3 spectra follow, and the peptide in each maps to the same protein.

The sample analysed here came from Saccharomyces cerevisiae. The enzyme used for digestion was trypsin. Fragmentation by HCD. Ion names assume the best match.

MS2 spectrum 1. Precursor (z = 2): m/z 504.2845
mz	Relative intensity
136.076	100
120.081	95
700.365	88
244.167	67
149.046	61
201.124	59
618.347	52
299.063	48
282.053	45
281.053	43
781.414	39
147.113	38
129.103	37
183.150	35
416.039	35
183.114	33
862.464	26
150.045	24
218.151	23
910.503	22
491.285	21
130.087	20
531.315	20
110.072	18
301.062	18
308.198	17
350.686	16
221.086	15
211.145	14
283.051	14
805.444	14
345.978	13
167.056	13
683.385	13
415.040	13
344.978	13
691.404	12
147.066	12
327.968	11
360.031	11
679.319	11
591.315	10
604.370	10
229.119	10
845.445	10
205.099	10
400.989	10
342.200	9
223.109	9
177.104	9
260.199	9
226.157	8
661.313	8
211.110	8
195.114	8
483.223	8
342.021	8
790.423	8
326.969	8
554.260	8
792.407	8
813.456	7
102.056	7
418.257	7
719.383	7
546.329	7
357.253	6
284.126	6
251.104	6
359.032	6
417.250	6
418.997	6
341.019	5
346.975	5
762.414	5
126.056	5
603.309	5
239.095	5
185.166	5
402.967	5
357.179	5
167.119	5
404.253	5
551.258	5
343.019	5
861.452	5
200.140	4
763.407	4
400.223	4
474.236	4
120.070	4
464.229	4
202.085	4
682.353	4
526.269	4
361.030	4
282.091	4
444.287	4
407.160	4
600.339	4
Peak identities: 147.113: y1 +K, 218.151: y2 +A, 417.250: y4 +QA, 603.309: y6 +AD, 700.365: y7 +P, 350.686: y7²⁺, 813.456: y8 +I, 910.503: y9 +P, 195.114: b2 +PP, 308.198: b3 +I, 591.315: b6 +PAD, 719.383: b7 +Q, 861.452: b9 +AA, 129.103: y1-H2O, 130.087: y1-NH3, 200.140: y2-H2O, 201.124: y2-NH3, 400.223: y4-NH3, 682.353: y7-H2O, 177.104: b2-H2O, 167.119: a2, 284.126: internal PAD, 483.223: internal PADQA, 554.260: internal PADQAA
Peptide call: PPIPADQAAK
Reliability: 0.99

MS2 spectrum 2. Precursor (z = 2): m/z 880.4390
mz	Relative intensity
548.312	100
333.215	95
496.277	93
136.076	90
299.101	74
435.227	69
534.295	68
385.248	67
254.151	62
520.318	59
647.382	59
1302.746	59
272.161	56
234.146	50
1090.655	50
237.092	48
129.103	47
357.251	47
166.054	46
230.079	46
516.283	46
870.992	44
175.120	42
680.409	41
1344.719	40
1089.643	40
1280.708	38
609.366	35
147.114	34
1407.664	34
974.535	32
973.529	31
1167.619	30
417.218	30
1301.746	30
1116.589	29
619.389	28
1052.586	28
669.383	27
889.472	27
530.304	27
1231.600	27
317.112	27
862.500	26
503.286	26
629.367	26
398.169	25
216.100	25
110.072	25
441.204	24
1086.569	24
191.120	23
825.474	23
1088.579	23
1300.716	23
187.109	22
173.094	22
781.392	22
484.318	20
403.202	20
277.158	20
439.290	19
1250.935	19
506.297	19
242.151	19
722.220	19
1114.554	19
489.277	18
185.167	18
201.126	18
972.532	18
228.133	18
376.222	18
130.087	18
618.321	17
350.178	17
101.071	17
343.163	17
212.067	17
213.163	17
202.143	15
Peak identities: 166.054: y1 +M(+15.99), 237.092: y2 +A, 889.472: y8, 1116.589: y10 +NL, 1231.600: y11 +D, 1344.719: y12 +L, 230.079: b2 +ND, 317.112: b3 +S, 1114.554: b10, 173.094: y2-CH4SO, 403.202: y4-H2O, 1052.586: y10-CH4SO, 1167.619: y11-CH4SO, 1280.708: y12-CH4SO, 212.067: b2-H2O, 299.101: b3-H2O, 398.169: b4-H2O, 1086.569: a10, 101.071: imm. Q
Peptide call: NDSVLDNLSRPQLAAM(+15.99)
Reliability: 0.98

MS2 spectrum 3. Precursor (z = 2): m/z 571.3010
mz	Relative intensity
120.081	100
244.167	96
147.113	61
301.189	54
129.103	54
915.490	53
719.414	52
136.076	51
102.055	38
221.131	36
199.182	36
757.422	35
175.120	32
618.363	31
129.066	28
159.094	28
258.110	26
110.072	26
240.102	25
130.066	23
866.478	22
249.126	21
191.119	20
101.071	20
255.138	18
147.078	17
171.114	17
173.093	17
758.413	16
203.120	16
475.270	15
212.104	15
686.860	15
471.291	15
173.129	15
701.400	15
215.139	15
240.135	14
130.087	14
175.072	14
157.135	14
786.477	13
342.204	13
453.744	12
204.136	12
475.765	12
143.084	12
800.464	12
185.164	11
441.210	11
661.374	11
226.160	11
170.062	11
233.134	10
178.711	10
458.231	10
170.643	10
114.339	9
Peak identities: 147.113: y1 +K, 244.167: y2 +P, 471.291: y5 +GGL, 618.363: y6 +F, 719.414: y7 +T, 866.478: y8 +F, 175.072: b2 +SS, 129.103: y1-H2O, 130.087: y1-NH3, 701.400: y7-H2O, 258.110: b3-H2O, 147.078: a2, 120.081: imm. F
Peptide call: SSTFTFGGLPK
Reliability: 0.99

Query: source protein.
Mitochondrial distribution and morphology protein 38 (MDM38, Q08179).

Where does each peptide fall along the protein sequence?
NDSVLDNLSRPQLAAM (250-265), SSTFTFGGLPK (354-364), PPIPADQAAK (557-566).

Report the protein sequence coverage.
37 of its 573 residues (6%).